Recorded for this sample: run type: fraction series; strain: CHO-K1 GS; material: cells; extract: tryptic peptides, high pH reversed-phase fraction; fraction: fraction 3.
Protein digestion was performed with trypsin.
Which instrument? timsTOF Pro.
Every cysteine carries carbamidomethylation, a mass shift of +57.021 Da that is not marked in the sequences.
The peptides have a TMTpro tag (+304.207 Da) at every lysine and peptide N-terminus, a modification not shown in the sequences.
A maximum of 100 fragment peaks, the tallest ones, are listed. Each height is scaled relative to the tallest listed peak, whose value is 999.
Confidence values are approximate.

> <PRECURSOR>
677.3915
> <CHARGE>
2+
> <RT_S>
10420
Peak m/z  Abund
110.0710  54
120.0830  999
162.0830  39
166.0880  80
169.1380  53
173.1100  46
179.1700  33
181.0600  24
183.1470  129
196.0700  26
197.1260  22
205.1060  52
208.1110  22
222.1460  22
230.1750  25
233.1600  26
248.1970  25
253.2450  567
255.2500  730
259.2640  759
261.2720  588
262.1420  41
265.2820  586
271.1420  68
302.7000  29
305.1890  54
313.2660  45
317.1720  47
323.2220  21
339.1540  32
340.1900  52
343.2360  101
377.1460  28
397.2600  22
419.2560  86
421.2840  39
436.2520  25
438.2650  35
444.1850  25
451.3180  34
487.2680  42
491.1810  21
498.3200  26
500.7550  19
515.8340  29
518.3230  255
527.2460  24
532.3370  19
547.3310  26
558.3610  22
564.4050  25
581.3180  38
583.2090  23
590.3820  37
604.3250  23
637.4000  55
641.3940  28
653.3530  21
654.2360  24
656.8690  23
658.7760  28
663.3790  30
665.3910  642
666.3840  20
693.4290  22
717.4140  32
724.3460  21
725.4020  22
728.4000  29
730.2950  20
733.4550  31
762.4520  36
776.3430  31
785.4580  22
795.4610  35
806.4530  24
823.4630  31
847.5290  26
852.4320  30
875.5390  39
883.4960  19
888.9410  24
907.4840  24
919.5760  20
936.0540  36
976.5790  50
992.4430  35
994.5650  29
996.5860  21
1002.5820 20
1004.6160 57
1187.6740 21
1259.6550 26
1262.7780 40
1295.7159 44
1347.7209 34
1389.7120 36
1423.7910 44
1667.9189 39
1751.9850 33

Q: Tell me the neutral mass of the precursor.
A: 1352.768 Da, calculated as (m/z − 1.00728) × 2.

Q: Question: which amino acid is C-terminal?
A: F, phenylalanine.

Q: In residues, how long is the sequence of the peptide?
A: 9 amino acid residues.

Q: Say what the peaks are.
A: [(166.0880, "y1+"), (419.2560, "b1+"), (518.3230, "b2+"), (665.3910, "b3+"), (762.4520, "b4+"), (875.5390, "b5+"), (637.4000, "a3+"), (340.1900, "internal PLE"), (120.0830, "imm(F)")]

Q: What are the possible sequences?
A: NVFPLELAF (very likely)